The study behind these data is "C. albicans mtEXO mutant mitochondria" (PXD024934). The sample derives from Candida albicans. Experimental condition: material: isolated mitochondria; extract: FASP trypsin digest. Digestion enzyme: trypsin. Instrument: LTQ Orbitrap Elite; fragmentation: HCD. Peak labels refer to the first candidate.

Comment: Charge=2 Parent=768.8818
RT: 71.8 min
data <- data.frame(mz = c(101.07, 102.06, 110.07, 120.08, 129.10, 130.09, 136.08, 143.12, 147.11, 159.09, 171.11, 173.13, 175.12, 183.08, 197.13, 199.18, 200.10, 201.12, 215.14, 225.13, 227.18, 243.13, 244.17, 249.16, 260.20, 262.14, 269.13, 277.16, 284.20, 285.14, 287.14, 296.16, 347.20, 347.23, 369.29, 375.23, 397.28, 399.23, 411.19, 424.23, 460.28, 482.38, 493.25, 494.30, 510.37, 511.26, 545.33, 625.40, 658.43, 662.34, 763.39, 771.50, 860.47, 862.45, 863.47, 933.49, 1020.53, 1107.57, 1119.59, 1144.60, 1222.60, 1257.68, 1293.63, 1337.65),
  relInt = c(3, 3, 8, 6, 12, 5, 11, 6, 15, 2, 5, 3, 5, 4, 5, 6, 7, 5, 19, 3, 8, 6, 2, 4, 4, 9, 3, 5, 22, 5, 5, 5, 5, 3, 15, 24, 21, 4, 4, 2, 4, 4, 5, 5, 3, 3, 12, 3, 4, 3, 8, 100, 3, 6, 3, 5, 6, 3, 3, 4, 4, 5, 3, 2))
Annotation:
  147.11 y1
  260.20 y2
  860.47 y9
  1119.59 y12
  1337.65 y14
  200.10 b2
  287.14 b3
  129.10 y1-H2O
  130.09 y1-NH3
  183.08 b2-NH3
  269.13 b3-H2O
  101.07 immonium Q
Sequence: AQSMTSAGQAAAMALK
Conf.: 90%
Modified residues: none | Elemental formula: C62H109N19O22S2 | Precursor error: +3.5 ppm | Explained intensity: 14% | Protein: Uncharacterized protein (MSC3, A0A1D8PQS3) | Protein's organism: Candida albicans